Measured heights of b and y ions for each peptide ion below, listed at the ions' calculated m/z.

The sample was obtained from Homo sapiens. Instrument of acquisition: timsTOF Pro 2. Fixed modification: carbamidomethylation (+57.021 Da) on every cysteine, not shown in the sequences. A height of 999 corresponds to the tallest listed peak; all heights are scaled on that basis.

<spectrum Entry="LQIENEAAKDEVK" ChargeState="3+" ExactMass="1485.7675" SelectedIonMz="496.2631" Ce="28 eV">
<peak_list>
  <Peak mz="242.150" intensity="214" annotation="b2"/>
  <Peak mz="246.181" intensity="363" annotation="y2"/>
  <Peak mz="375.224" intensity="253" annotation="y3"/>
  <Peak mz="445.235" intensity="191" annotation="y8++"/>
  <Peak mz="484.277" intensity="78" annotation="b4"/>
  <Peak mz="490.251" intensity="302" annotation="y4"/>
  <Peak mz="502.256" intensity="367" annotation="y9++"/>
  <Peak mz="566.778" intensity="302" annotation="y10++"/>
  <Peak mz="598.320" intensity="178" annotation="b5"/>
  <Peak mz="618.346" intensity="256" annotation="y5"/>
  <Peak mz="623.320" intensity="999" annotation="y11++"/>
  <Peak mz="687.349" intensity="548" annotation="y12++"/>
  <Peak mz="689.383" intensity="331" annotation="y6"/>
  <Peak mz="727.362" intensity="162" annotation="b6"/>
  <Peak mz="760.420" intensity="532" annotation="y7"/>
  <Peak mz="889.463" intensity="185" annotation="y8"/>
  <Peak mz="1003.505" intensity="234" annotation="y9"/>
  <Peak mz="1132.548" intensity="75" annotation="y10"/>
</peak_list>
</spectrum>

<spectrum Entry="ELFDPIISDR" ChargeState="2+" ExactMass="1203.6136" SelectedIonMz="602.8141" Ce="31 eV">
<peak_list>
  <Peak mz="243.134" intensity="79" annotation="b2"/>
  <Peak mz="290.146" intensity="75" annotation="y2"/>
  <Peak mz="377.178" intensity="173" annotation="y3"/>
  <Peak mz="390.202" intensity="103" annotation="b3"/>
  <Peak mz="490.262" intensity="329" annotation="y4"/>
  <Peak mz="505.229" intensity="63" annotation="b4"/>
  <Peak mz="602.282" intensity="90" annotation="b5"/>
  <Peak mz="603.346" intensity="242" annotation="y5"/>
  <Peak mz="700.399" intensity="999" annotation="y6"/>
  <Peak mz="715.366" intensity="60" annotation="b6"/>
  <Peak mz="815.426" intensity="376" annotation="y7"/>
  <Peak mz="828.450" intensity="33" annotation="b7"/>
  <Peak mz="962.494" intensity="338" annotation="y8"/>
  <Peak mz="1075.578" intensity="92" annotation="y9"/>
</peak_list>
</spectrum>

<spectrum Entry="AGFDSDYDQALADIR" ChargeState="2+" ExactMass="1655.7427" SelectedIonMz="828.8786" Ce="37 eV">
<peak_list>
  <Peak mz="276.134" intensity="395" annotation="b3"/>
  <Peak mz="288.203" intensity="343" annotation="y2"/>
  <Peak mz="391.161" intensity="358" annotation="b4"/>
  <Peak mz="403.230" intensity="253" annotation="y3"/>
  <Peak mz="474.267" intensity="999" annotation="y4"/>
  <Peak mz="478.193" intensity="380" annotation="b5"/>
  <Peak mz="587.351" intensity="947" annotation="y5"/>
  <Peak mz="593.220" intensity="798" annotation="b6"/>
  <Peak mz="658.388" intensity="902" annotation="y6"/>
  <Peak mz="756.284" intensity="298" annotation="b7"/>
  <Peak mz="786.447" intensity="835" annotation="y7"/>
  <Peak mz="871.310" intensity="403" annotation="b8"/>
  <Peak mz="901.474" intensity="619" annotation="y8"/>
  <Peak mz="999.369" intensity="89" annotation="b9"/>
  <Peak mz="1064.537" intensity="649" annotation="y9"/>
  <Peak mz="1070.406" intensity="380" annotation="b10"/>
  <Peak mz="1179.564" intensity="760" annotation="y10"/>
  <Peak mz="1183.490" intensity="418" annotation="b11"/>
  <Peak mz="1254.527" intensity="216" annotation="b12"/>
  <Peak mz="1266.596" intensity="336" annotation="y11"/>
  <Peak mz="1369.554" intensity="224" annotation="b13"/>
  <Peak mz="1381.623" intensity="343" annotation="y12"/>
  <Peak mz="1482.638" intensity="380" annotation="b14"/>
</peak_list>
</spectrum>

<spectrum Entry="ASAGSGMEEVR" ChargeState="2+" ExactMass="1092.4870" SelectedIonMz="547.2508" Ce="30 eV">
<peak_list>
  <Peak mz="274.187" intensity="107" annotation="y2"/>
  <Peak mz="374.167" intensity="74" annotation="b5"/>
  <Peak mz="403.230" intensity="147" annotation="y3"/>
  <Peak mz="431.188" intensity="121" annotation="b6"/>
  <Peak mz="532.273" intensity="245" annotation="y4"/>
  <Peak mz="562.229" intensity="66" annotation="b7"/>
  <Peak mz="663.313" intensity="114" annotation="y5"/>
  <Peak mz="691.272" intensity="46" annotation="b8"/>
  <Peak mz="720.334" intensity="614" annotation="y6"/>
  <Peak mz="807.367" intensity="392" annotation="y7"/>
  <Peak mz="820.314" intensity="55" annotation="b9"/>
  <Peak mz="864.388" intensity="999" annotation="y8"/>
  <Peak mz="919.383" intensity="69" annotation="b10"/>
  <Peak mz="935.425" intensity="334" annotation="y9"/>
  <Peak mz="1022.457" intensity="130" annotation="y10"/>
</peak_list>
</spectrum>

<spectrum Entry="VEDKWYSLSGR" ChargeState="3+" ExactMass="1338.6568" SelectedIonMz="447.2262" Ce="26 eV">
<peak_list>
  <Peak mz="229.118" intensity="413" annotation="b2"/>
  <Peak mz="232.140" intensity="234" annotation="y2"/>
  <Peak mz="319.172" intensity="387" annotation="y3"/>
  <Peak mz="329.663" intensity="293" annotation="b5++"/>
  <Peak mz="344.145" intensity="105" annotation="b3"/>
  <Peak mz="432.257" intensity="310" annotation="y4"/>
  <Peak mz="434.719" intensity="293" annotation="y7++"/>
  <Peak mz="472.240" intensity="214" annotation="b4"/>
  <Peak mz="498.767" intensity="211" annotation="y8++"/>
  <Peak mz="511.253" intensity="117" annotation="b8++"/>
  <Peak mz="519.289" intensity="990" annotation="y5"/>
  <Peak mz="556.280" intensity="117" annotation="y9++"/>
  <Peak mz="620.801" intensity="375" annotation="y10++"/>
  <Peak mz="658.320" intensity="753" annotation="b5"/>
  <Peak mz="682.352" intensity="999" annotation="y6"/>
  <Peak mz="821.383" intensity="85" annotation="b6"/>
  <Peak mz="868.431" intensity="592" annotation="y7"/>
  <Peak mz="908.415" intensity="108" annotation="b7"/>
  <Peak mz="996.526" intensity="35" annotation="y8"/>
</peak_list>
</spectrum>

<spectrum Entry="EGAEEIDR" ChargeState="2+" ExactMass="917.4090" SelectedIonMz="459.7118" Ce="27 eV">
<peak_list>
  <Peak mz="258.108" intensity="411" annotation="b3"/>
  <Peak mz="290.146" intensity="567" annotation="y2"/>
  <Peak mz="403.230" intensity="432" annotation="y3"/>
  <Peak mz="532.273" intensity="999" annotation="y4"/>
  <Peak mz="661.315" intensity="283" annotation="y5"/>
  <Peak mz="732.352" intensity="177" annotation="y6"/>
  <Peak mz="744.305" intensity="347" annotation="b7"/>
  <Peak mz="789.374" intensity="864" annotation="y7"/>
</peak_list>
</spectrum>

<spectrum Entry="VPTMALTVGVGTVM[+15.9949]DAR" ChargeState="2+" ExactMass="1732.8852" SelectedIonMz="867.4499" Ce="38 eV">
<peak_list>
  <Peak mz="246.156" intensity="999" annotation="y2"/>
  <Peak mz="298.176" intensity="841" annotation="b3"/>
  <Peak mz="361.183" intensity="473" annotation="y3"/>
  <Peak mz="429.217" intensity="907" annotation="b4"/>
  <Peak mz="500.254" intensity="434" annotation="b5"/>
  <Peak mz="613.338" intensity="618" annotation="b6"/>
  <Peak mz="714.385" intensity="657" annotation="b7"/>
  <Peak mz="765.356" intensity="828" annotation="y7"/>
  <Peak mz="813.454" intensity="552" annotation="b8"/>
  <Peak mz="864.424" intensity="184" annotation="y8"/>
  <Peak mz="870.475" intensity="552" annotation="b9"/>
  <Peak mz="921.446" intensity="473" annotation="y9"/>
  <Peak mz="969.544" intensity="145" annotation="b10"/>
  <Peak mz="1020.514" intensity="749" annotation="y10"/>
  <Peak mz="1026.565" intensity="631" annotation="b11"/>
  <Peak mz="1121.562" intensity="736" annotation="y11"/>
  <Peak mz="1234.646" intensity="342" annotation="y12"/>
  <Peak mz="1373.717" intensity="644" annotation="b14"/>
  <Peak mz="1559.781" intensity="973" annotation="b16"/>
</peak_list>
</spectrum>

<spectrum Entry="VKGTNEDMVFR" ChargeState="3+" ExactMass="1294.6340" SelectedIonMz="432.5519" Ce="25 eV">
<peak_list>
  <Peak mz="276.652" intensity="561" annotation="y4++"/>
  <Peak mz="315.166" intensity="409" annotation="b6++"/>
  <Peak mz="322.187" intensity="989" annotation="y2"/>
  <Peak mz="334.165" intensity="585" annotation="y5++"/>
  <Peak mz="372.680" intensity="400" annotation="b7++"/>
  <Peak mz="386.240" intensity="147" annotation="b4"/>
  <Peak mz="398.687" intensity="338" annotation="y6++"/>
  <Peak mz="421.256" intensity="557" annotation="y3"/>
  <Peak mz="500.283" intensity="276" annotation="b5"/>
  <Peak mz="552.296" intensity="999" annotation="y4"/>
  <Peak mz="598.790" intensity="480" annotation="y10++"/>
  <Peak mz="629.325" intensity="376" annotation="b6"/>
  <Peak mz="667.323" intensity="704" annotation="y5"/>
  <Peak mz="744.352" intensity="338" annotation="b7"/>
  <Peak mz="796.366" intensity="338" annotation="y6"/>
  <Peak mz="875.393" intensity="152" annotation="b8"/>
  <Peak mz="910.409" intensity="238" annotation="y7"/>
  <Peak mz="1011.456" intensity="109" annotation="y8"/>
</peak_list>
</spectrum>

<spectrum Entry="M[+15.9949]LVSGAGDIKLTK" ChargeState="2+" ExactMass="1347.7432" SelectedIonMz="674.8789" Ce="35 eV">
<peak_list>
  <Peak mz="248.160" intensity="298" annotation="y2"/>
  <Peak mz="261.127" intensity="555" annotation="b2"/>
  <Peak mz="360.195" intensity="825" annotation="b3"/>
  <Peak mz="361.245" intensity="270" annotation="y3"/>
  <Peak mz="447.227" intensity="937" annotation="b4"/>
  <Peak mz="489.340" intensity="465" annotation="y4"/>
  <Peak mz="575.286" intensity="389" annotation="b6"/>
  <Peak mz="602.424" intensity="541" annotation="y5"/>
  <Peak mz="747.334" intensity="520" annotation="b8"/>
  <Peak mz="774.472" intensity="264" annotation="y7"/>
  <Peak mz="845.509" intensity="187" annotation="y8"/>
  <Peak mz="902.531" intensity="999" annotation="y9"/>
  <Peak mz="988.513" intensity="479" annotation="b10"/>
  <Peak mz="989.563" intensity="333" annotation="y10"/>
  <Peak mz="1088.631" intensity="458" annotation="y11"/>
  <Peak mz="1101.597" intensity="97" annotation="b11"/>
  <Peak mz="1201.715" intensity="465" annotation="y12"/>
</peak_list>
</spectrum>

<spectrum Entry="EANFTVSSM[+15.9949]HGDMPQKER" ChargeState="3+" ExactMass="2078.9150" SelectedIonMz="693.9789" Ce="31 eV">
<peak_list>
  <Peak mz="315.130" intensity="205" annotation="b3"/>
  <Peak mz="394.708" intensity="223" annotation="y6++"/>
  <Peak mz="432.257" intensity="110" annotation="y3"/>
  <Peak mz="462.198" intensity="322" annotation="b4"/>
  <Peak mz="549.261" intensity="340" annotation="y9++"/>
  <Peak mz="560.315" intensity="300" annotation="y4"/>
  <Peak mz="563.246" intensity="135" annotation="b5"/>
  <Peak mz="622.779" intensity="223" annotation="y10++"/>
  <Peak mz="657.368" intensity="146" annotation="y5"/>
  <Peak mz="662.314" intensity="176" annotation="b6"/>
  <Peak mz="666.295" intensity="293" annotation="y11++"/>
  <Peak mz="709.811" intensity="933" annotation="y12++"/>
  <Peak mz="759.345" intensity="348" annotation="y13++"/>
  <Peak mz="788.408" intensity="183" annotation="y6"/>
  <Peak mz="809.869" intensity="999" annotation="y14++"/>
  <Peak mz="883.403" intensity="267" annotation="y15++"/>
  <Peak mz="888.888" intensity="271" annotation="b16++"/>
  <Peak mz="903.435" intensity="168" annotation="y7"/>
  <Peak mz="940.425" intensity="245" annotation="y16++"/>
  <Peak mz="960.457" intensity="95" annotation="y8"/>
  <Peak mz="975.943" intensity="154" annotation="y17++"/>
  <Peak mz="1097.516" intensity="146" annotation="y9"/>
</peak_list>
</spectrum>